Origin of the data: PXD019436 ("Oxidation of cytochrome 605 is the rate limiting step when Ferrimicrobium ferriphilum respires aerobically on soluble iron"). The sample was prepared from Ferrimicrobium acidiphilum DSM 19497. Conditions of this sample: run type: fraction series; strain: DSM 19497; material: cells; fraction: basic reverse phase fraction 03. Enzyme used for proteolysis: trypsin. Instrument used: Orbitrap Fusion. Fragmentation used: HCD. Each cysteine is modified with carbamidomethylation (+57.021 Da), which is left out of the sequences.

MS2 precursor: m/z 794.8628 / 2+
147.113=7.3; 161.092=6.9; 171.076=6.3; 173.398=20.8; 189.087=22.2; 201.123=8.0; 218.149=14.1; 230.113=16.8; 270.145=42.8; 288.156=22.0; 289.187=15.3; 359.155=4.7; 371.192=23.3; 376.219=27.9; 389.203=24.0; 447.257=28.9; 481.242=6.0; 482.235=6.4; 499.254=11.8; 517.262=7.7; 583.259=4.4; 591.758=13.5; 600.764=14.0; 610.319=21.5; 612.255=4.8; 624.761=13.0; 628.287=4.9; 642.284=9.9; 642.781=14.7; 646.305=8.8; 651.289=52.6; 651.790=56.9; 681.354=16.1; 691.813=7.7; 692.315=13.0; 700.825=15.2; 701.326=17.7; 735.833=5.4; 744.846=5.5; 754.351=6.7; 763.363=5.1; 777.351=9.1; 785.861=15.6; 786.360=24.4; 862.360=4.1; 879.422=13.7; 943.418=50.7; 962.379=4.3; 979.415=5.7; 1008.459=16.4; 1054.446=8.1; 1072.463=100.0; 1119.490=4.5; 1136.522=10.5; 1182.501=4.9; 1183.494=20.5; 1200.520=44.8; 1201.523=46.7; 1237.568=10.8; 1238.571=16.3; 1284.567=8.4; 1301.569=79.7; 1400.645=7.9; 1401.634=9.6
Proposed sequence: TSVTQEM(ox)DAYASAAK [firm]
Modifications: oxidation on M7; Molecular formula: C65H105N17O27S; Theoretical neutral mass: 1587.7087 Da; Explained intensity: 89%; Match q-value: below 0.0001; Cleavage: one end was not made by the enzyme; Residues the ladder does not order: T1-S2, M7-D8
Fragment ions: y10 (1072.463) | y12 (1301.569) | y12++ isotope (651.790) | y12++ (651.289) | y9 (943.418) | y11 isotope (1201.523) | y11 (1200.520) | b3-H2O (270.145) | y5 (447.257) | y4 (376.219) | precursor-H2O++ isotope (786.360) | b4 (389.203) | b4-H2O (371.192) | b2 (189.087) | b3 (288.156) | y6 (610.319) | y11-NH3 (1183.494) | y13++ isotope (701.326) | TQ internal (230.113) | y10-CH4SO (1008.459) | y12-CH4SO isotope (1238.571) | y7 (681.354) | precursor-H2O++ (785.861) | y3 (289.187) | y13++ (700.825) | y12-NH3++ (642.781) | y2 (218.149) | y11++ (600.764) | y9-CH4SO (879.422) | y11-H2O++ (591.758) | y13-NH3++ (692.315) | b5-H2O (499.254) | y12-CH4SO (1237.568) | y11-CH4SO (1136.522) | y12-H2O++ (642.284) | b6 (646.305) | y10-H2O (1054.446) | y2-NH3 (201.123) | y13 (1400.645) | y13-H2O++ (691.813) | b5 (517.262) | y1 (147.113) | a2 (161.092) | b2-H2O (171.076) | y11-H2O (1182.501) | TQE internal (359.155) | b9-NH3 (962.379)